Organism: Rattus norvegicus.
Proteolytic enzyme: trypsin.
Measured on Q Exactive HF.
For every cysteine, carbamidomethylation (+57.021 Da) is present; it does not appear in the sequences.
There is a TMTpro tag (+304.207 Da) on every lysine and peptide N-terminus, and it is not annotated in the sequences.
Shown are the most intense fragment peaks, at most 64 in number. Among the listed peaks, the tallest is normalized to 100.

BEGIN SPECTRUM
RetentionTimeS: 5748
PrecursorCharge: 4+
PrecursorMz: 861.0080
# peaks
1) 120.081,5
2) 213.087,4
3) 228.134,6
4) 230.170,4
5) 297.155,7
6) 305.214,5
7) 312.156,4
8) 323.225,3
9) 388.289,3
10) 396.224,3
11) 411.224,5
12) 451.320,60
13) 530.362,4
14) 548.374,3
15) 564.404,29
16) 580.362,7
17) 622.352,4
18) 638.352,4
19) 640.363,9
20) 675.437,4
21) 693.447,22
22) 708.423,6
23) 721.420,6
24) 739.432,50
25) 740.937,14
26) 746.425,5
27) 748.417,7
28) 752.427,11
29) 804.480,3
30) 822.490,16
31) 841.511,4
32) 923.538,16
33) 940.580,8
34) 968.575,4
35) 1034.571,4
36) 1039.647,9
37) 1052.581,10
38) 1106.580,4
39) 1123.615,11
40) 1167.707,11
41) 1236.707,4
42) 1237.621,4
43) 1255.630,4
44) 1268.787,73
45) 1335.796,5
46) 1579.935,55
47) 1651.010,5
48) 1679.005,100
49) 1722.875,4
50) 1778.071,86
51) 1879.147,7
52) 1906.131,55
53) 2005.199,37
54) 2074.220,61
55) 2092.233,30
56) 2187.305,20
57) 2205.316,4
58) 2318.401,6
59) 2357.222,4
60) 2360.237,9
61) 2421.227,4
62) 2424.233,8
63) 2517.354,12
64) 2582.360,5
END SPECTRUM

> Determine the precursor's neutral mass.
Neutral mass = 4 × (m/z − 1.00728) = 3440.003 Da.

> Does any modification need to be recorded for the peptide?
None to report.

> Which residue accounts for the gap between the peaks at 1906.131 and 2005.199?
A difference of 99.068 is observed; it matches valine (V), residue mass 99.068.

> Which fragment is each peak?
{"451.320": "y1+", "564.404": "y2+", "693.447": "y3+", "822.490": "y4+", "923.538": "y5+", "1052.581": "y6+", "1123.615": "y7+", "1236.707": "y8+", "640.363": "b3+", "739.432": "b4+", "1268.787": "b6+", "740.937": "b8++", "1579.935": "b9+", "1679.005": "b10+", "1778.071": "b11+", "1906.131": "b12+", "2005.199": "b13+", "2092.233": "b14+", "2205.316": "b15+", "2318.401": "b16+", "675.437": "y3-H2O+", "804.480": "y4-H2O+", "1034.571": "y6-H2O+", "622.352": "b3-H2O+", "721.420": "b4-H2O+", "2074.220": "b14-H2O+", "2187.305": "b15-H2O+", "1651.010": "a10+", "213.087": "PD internal", "228.134": "VQ internal", "312.156": "PDV internal", "411.224": "PDVV internal", "530.362": "PK internal", "638.352": "PDVVVQ internal", "841.511": "PKPDV internal", "940.580": "PKPDVV internal", "120.081": "immonium F", "305.214": "intact tag"}

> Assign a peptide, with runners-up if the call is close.
FSTVPKPDVVVQVSILAETEEIK (0.99)